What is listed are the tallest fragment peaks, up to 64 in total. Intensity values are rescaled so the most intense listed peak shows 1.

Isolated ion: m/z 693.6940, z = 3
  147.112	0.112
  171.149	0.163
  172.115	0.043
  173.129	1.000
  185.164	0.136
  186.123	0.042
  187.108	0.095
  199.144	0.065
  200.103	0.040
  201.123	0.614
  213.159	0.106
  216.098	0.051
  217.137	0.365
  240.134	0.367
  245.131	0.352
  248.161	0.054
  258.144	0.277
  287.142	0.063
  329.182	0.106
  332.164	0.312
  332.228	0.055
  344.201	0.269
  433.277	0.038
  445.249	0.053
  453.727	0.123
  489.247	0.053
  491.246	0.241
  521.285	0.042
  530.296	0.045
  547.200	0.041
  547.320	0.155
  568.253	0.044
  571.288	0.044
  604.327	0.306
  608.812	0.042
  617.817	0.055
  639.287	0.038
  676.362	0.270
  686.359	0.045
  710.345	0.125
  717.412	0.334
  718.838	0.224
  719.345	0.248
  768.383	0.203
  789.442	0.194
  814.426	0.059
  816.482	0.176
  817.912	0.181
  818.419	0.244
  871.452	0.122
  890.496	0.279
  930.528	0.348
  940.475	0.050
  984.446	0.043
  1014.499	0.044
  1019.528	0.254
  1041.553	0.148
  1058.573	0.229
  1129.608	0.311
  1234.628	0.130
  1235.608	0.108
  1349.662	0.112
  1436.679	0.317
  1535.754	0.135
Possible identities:
1) TVMIVVSDSQETIENTK[Carbamidomethyl]K - more likely than not, 65%
2) TVMIVVSDSQETIENTKK[Carbamidomethyl] - less likely, 25%
Localization is not certain.
Source protein: DNA binding HTH domain-containing protein (B9G79_12555, A0A1Z3NA56) | Taxon: Bdellovibrio bacteriovorus
Peak identities (first sequence): 147.112 -> y1 | 171.149 -> int(VV-CO) | 173.129 -> a2 | 185.164 -> int(IV-CO) | 187.108 -> int(VS) | 199.144 -> int(VV) | 201.123 -> b2 | 213.159 -> int(IV) | 216.098 -> int(SQ) | 217.137 -> int(MI-CO) | 245.131 -> int(MI) | 332.164 -> b3 | 332.228 -> y2 | 344.201 -> int(VMI) | 433.277 -> y3 | 445.249 -> b4 | 530.296 -> y4-NH3 | 547.320 -> y4 | 608.812 -> y10-H2O^2 | 617.817 -> y10^2 | 676.362 -> y5 | 710.345 -> y12-NH3^2 | 718.838 -> y12^2 | 719.345 -> y12^2+i | 768.383 -> y13^2 | 789.442 -> y6 | 817.912 -> y14^2 | 818.419 -> y14^2+i | 890.496 -> y7 | 1019.528 -> y8 | 1234.628 -> y10 | 1349.662 -> y11 | 1436.679 -> y12 | 1535.754 -> y13

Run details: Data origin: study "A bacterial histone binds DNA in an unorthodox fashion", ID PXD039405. Sample details: organism: Bdellovibrio bacteriovorus; material: cells; extract: whole cell extract; method: Q Exactive, HCD, 120 min gradient. enzyme=trypsin. The data were collected using HCD fragmentation.